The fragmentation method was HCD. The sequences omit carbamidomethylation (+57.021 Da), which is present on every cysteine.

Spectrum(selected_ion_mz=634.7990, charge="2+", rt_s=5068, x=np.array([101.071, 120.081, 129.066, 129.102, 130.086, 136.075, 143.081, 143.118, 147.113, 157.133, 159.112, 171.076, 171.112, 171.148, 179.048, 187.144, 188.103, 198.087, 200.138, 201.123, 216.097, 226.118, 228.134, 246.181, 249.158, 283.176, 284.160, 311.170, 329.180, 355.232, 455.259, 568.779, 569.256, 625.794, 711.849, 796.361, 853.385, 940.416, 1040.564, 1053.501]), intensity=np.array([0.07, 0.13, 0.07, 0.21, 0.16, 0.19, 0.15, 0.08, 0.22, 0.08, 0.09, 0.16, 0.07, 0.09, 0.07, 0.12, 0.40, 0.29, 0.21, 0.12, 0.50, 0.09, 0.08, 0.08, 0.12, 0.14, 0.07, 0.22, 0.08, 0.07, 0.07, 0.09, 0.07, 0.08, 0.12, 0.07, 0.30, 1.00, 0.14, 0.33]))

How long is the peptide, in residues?
Residues: 11.

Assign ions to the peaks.
  147.113 y1 +K
  246.181 y2 +V
  796.361 y6
  853.385 y7 +G
  940.416 y8 +S
  1053.501 y9 +I
  216.097 b2 +NT
  329.180 b3 +I
  129.102 y1-H2O
  130.086 y1-NH3
  198.087 b2-H2O
  311.170 b3-H2O
  188.103 a2
  625.794 parent-H2O^2
  201.123 internal IS
  120.081 Imm-F

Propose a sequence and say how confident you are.
NTISGCFNEVK, 0.99

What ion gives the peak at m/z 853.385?
Identity of m/z 853.385: y7 - the last 7 residues (GCFNEVK), charge 1+.

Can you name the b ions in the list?
b2 and b3.

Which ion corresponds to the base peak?
That peak, m/z 940.416, is y8: the last 8 residues (SGCFNEVK), charge 1+.

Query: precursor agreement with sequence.
The error is -2.6 ppm, given a calculated m/z of 634.8006.